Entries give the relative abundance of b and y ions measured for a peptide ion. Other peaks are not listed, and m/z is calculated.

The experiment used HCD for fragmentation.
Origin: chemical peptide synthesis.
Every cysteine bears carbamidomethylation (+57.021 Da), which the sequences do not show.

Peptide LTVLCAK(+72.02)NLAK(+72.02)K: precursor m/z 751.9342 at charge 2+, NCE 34
147.1128	19	y1+
215.1390	9	b2+
314.2074	86	b3+
347.2289	36	y2+
418.2660	26	y3+
427.2915	100	b4+

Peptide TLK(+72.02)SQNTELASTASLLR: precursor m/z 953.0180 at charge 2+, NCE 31
175.1190	100	y1+
215.1390	8	b2+
288.2030	17	y2+
401.2871	6	y3+
415.2551	50	b3+
488.3191	13	y4+
544.2852	5	b9++
559.3562	8	y5+
630.3457	11	b5+
660.4039	28	y6+
702.3781	44	y13++
747.4359	13	y7+
809.4202	3	b15++
818.4730	21	y8+
931.5571	15	y9+
974.4789	9	b8+
1060.5997	21	y10+
1161.6473	10	y11+
1275.6903	56	y12+
1403.7489	9	y13+
1490.7809	34	y14+
1730.9171	2	b16+

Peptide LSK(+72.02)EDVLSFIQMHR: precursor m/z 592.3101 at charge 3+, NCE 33
175.1190	68	y1+
201.1234	17	b2+
312.1779	19	y2+
342.6841	8	y5++
401.2395	7	b3+
416.2184	5	y6++
443.2184	39	y3+
459.7343	5	y7++
516.2764	13	y8++
530.2820	4	b4+
571.2769	87	y4+
623.3240	7	y10++
645.3090	15	b5+
684.3610	62	y5+
687.8453	6	y11++
744.3774	20	b6+
787.9034	5	y12++
831.4194	54	y13++
831.4294	54	y6+
857.4615	4	b7+
918.4614	100	y7+
944.4935	5	b8+
1031.5455	43	y8+
1130.6139	15	y9+
1245.6409	17	y10+
1374.6835	11	y11+

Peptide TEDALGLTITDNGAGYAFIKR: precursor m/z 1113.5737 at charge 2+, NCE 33
175.1190	32	y1+
231.0975	8	b2+
303.2139	3	y2+
346.1245	53	b3+
416.2980	4	y3+
417.1616	100	b4+
530.2457	3	b5+
1015.5306	8	b10+
1096.5898	2	y10+
1211.6167	8	y11+

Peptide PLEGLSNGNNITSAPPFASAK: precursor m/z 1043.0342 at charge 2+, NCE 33
147.1128	27	y1+
211.1441	13	b2+
218.1499	24	y2+
397.2082	19	b4+
620.3402	15	y6+
717.3930	100	y7+
788.4301	11	y8+
875.4622	10	y9+
976.5098	8	y10+

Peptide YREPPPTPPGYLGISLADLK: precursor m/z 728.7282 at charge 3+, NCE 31
147.1128	41	y1+
260.1969	29	y2+
273.6372	6	b4++
320.1717	8	b2+
322.1635	16	b5++
370.6899	8	b6++
375.2238	13	y3+
421.2138	8	b7++
446.2609	9	y4+
449.2143	20	b3+
469.7402	3	b8++
546.2671	19	b4+
546.7773	1	b10++
623.8557	9	y12++
628.3090	1	b11++
643.3198	7	b5+
646.3770	16	y6+
672.3821	100	y13++
684.8510	4	b12++
713.3617	2	b13++
759.4611	6	y7+
813.4197	30	b15++
816.4825	22	y8+
819.9587	4	y16++
841.4203	67	b7+
868.4851	2	y17++
929.5666	8	y9+
938.4730	1	b8+
962.9938	1	b18++
1019.5358	1	b19++
1092.5472	8	b10+
1092.6299	6	y10+
1149.6514	4	y11+
1246.7042	24	y12+
1255.6106	2	b11+
1343.7570	9	y13+
1368.6947	1	b12+
1425.7162	1	b13+

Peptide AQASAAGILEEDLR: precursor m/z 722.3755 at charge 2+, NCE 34
175.1190	55	y1+
200.1030	100	b2+
271.1401	33	b3+
288.2030	90	y2+
358.1721	7	b4+
403.2299	6	y3+
429.2092	6	b5+
500.2463	4	b6+
532.2725	13	y4+
557.2678	4	b7+
661.3151	23	y5+
774.3992	55	y6+
887.4833	19	y7+
944.5048	94	y8+
1015.5419	79	y9+
1086.5790	40	y10+
1173.6110	58	y11+
1244.6481	79	y12+

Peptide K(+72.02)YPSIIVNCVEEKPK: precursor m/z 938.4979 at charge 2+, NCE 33
147.1128	23	y1+
244.1656	100	y2+
364.1867	39	b2+
372.2605	14	y3+
461.2395	14	b3+
501.3031	9	y4+
630.3457	13	y5+
661.3555	9	b5+

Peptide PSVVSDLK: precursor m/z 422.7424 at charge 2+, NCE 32
147.1128	57	y1+
185.0921	54	b2+
260.1969	100	y2+
281.1658	1	y5++
284.1605	37	b3+
374.2160	2	y7++
375.2238	6	y3+
383.2289	20	b4+
462.2558	30	y4+
470.2609	1	b5+
561.3243	34	y5+
585.2878	27	b6+
660.3926	52	y6+
698.3719	1	b7+
747.4247	99	y7+

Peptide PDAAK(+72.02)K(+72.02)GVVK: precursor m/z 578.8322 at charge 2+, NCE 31
147.1128	74	y1+
213.0870	100	b2+
246.1812	45	y2+
284.1241	63	b3+
355.1612	27	b4+
401.7553	3	y6++
402.2711	41	y4+
406.7111	4	b7++
437.2738	5	y7++
472.7924	15	y8++
505.7795	3	b9++
555.2773	10	b5+
602.3872	41	y5+
755.3934	15	b6+
802.5033	38	y6+
812.4149	17	b7+
873.5404	29	y7+
911.4833	19	b8+
944.5775	52	y8+
1059.6045	81	y9+

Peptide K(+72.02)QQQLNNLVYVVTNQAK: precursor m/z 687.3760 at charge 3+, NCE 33
147.1128	100	y1+
218.1499	14	y2+
329.1819	47	b2+
346.2085	19	y3+
460.2514	52	y4+
463.7382	41	b7++
520.2802	39	b8++
561.2991	23	y5+
585.2991	38	b4+
660.3675	24	y6+
759.4359	17	y7+
866.4730	38	y15++
922.4993	63	y8+
926.4690	55	b7+